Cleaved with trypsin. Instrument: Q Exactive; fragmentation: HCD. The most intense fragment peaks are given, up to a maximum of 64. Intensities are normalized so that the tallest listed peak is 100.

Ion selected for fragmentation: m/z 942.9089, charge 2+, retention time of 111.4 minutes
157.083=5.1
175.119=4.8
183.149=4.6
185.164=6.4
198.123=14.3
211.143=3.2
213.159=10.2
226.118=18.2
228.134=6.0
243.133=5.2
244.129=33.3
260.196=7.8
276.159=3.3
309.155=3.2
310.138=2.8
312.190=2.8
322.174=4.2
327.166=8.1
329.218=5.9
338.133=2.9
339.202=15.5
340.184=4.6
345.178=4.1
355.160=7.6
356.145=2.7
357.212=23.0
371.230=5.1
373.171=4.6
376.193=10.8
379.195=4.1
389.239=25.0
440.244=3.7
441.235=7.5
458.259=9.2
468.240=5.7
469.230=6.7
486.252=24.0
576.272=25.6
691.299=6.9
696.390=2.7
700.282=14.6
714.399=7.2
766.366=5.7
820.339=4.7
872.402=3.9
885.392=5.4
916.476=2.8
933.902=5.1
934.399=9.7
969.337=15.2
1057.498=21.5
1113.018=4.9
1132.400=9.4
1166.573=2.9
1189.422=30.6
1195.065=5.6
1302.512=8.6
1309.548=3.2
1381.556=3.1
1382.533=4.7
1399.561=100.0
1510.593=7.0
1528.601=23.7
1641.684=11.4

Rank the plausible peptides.
N(deam)KIEPLGYC(mmts)EDAESNR (confident)

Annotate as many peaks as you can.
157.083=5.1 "none"
175.119=4.8 "y1"
183.149=4.6 "int. PL-CO"
185.164=6.4 "none"
198.123=14.3 "none"
211.143=3.2 "int. PL"
213.159=10.2 "none"
226.118=18.2 "b2-H2O"
228.134=6.0 "none"
243.133=5.2 "int. IE"
244.129=33.3 "b2"
260.196=7.8 "none"
276.159=3.3 "none"
309.155=3.2 "none"
310.138=2.8 "none"
312.190=2.8 "none"
322.174=4.2 "none"
327.166=8.1 "none"
329.218=5.9 "a3"
338.133=2.9 "none"
339.202=15.5 "b3-H2O"
340.184=4.6 "b3-NH3"
345.178=4.1 "none"
355.160=7.6 "none"
356.145=2.7 "none"
357.212=23.0 "b3"
371.230=5.1 "int. KIE"
373.171=4.6 "none"
376.193=10.8 "y3"
379.195=4.1 "none"
389.239=25.0 "none"
440.244=3.7 "none"
441.235=7.5 "none"
458.259=9.2 "a4"
468.240=5.7 "b4-H2O"
469.230=6.7 "b4-NH3"
486.252=24.0 "b4"
576.272=25.6 "y5"
691.299=6.9 "y6"
696.390=2.7 "b6"
700.282=14.6 "y12 2+"
714.399=7.2 "none"
766.366=5.7 "none"
820.339=4.7 "y7"
872.402=3.9 "none"
885.392=5.4 "y15 2+"
916.476=2.8 "b8"
933.902=5.1 "parent-H2O 2+"
934.399=9.7 "parent-NH3 2+"
969.337=15.2 "y8"
1057.498=21.5 "none"
1113.018=4.9 "none"
1132.400=9.4 "y9"
1166.573=2.9 "none"
1189.422=30.6 "y10"
1195.065=5.6 "none"
1302.512=8.6 "y11"
1309.548=3.2 "b11"
1381.556=3.1 "y12-H2O"
1382.533=4.7 "y12-NH3"
1399.561=100.0 "y12"
1510.593=7.0 "y13-H2O"
1528.601=23.7 "y13"
1641.684=11.4 "y14"

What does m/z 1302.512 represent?
m/z 1302.512 represents y11, namely the last 11 residues (LGYCEDAESNR), charge 1+.

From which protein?
PHD finger protein 3 (PHF3, Q92576), residues 394 to 409.

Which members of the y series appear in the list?
y1, y3, y5, y6, y7, y8, y9, y10, y11, y12, y13, y14 and y15.

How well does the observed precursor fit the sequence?
The deviation from the calculated m/z of 942.9088 is +0.2 ppm.